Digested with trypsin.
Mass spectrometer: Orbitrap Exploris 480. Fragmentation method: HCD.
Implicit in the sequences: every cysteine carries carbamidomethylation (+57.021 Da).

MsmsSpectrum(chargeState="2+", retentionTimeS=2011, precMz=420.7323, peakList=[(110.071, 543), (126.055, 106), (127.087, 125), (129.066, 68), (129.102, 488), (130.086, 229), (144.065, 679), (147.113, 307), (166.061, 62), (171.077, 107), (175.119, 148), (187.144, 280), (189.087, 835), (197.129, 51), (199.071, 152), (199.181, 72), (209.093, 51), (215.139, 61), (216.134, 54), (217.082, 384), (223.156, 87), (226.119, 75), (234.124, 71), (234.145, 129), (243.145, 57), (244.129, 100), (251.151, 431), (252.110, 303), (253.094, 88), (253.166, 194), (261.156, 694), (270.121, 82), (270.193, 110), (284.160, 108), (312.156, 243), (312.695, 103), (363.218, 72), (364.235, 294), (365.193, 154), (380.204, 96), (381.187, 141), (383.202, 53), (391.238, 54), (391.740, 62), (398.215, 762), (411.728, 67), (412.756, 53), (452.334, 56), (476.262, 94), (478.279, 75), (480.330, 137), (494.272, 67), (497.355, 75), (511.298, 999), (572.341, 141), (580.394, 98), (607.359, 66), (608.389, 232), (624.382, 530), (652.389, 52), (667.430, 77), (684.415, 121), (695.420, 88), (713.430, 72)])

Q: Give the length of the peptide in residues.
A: Residue count: 7.

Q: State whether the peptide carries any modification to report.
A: Modifications to report: none.

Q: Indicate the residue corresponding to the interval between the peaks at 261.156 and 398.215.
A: The step is 137.059; histidine (H) has residue mass 137.059 and matches it.

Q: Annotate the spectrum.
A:
ion	m/z
H immonium	110.071
y1-H2O	129.102
y1-NH3	130.086
y1	147.113
int. TI-CO	187.144
a2	189.087
int. TI-H2O	197.129
b2-H2O	199.071
int. TI	215.139
b2	217.082
int. LH-CO	223.156
y2-H2O	243.145
y2-NH3	244.129
int. LH	251.151
int. HN	252.110
y2	261.156
b3-H2O	312.156
y5^2+	312.695
y6^2+	363.218
int. ILH	364.235
int. LHN	365.193
y3-H2O	380.204
y3-NH3	381.187
y3	398.215
prec-H2O^2+	411.728
int. ILHN	478.279
y4-NH3	494.272
y4	511.298
y5-NH3	607.359
y5	624.382

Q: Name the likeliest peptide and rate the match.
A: DTILHNK (confidence 99%)